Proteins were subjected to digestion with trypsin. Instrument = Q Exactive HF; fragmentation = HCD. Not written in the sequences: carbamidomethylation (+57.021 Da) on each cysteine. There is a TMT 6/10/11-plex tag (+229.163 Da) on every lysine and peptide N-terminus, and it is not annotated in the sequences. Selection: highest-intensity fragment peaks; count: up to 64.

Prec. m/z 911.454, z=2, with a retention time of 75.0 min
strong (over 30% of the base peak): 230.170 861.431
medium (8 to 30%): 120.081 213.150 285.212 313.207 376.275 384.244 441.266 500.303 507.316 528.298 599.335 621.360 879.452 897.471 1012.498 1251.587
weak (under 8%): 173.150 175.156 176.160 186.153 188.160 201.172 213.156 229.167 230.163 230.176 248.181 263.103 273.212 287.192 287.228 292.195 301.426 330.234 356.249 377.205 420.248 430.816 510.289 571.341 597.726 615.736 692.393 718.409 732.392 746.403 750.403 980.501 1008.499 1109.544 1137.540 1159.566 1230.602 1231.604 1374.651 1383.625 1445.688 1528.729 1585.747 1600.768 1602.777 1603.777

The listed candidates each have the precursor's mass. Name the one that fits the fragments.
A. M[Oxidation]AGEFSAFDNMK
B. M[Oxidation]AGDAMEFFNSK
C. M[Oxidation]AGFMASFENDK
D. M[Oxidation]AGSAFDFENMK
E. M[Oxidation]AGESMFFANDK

It is D, M[Oxidation]AGSAFDFENMK.

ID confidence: almost certain, 99%
Fragment ions: immonium F 120.081 | intact tag 230.170 | y1 376.275 | b1 377.205 | b2-CH4SO 384.244 | a2 420.248 | b3-CH4SO 441.266 | y2 507.316 | b4-CH4SO 528.298 | b5-CH4SO 599.335 | y3 621.360 | y4-H2O 732.392 | b6-CH4SO 746.403 | y4 750.403 | b7-CH4SO 861.431 | y5-H2O 879.452 | y5 897.471 | b8-CH4SO 1008.499 | y6 1012.498 | b9-CH4SO 1137.540 | y7 1159.566 | y8 1230.602 | y8 isotope 1231.604 | b10-CH4SO 1251.587 | y10 1374.651 | y11 1445.688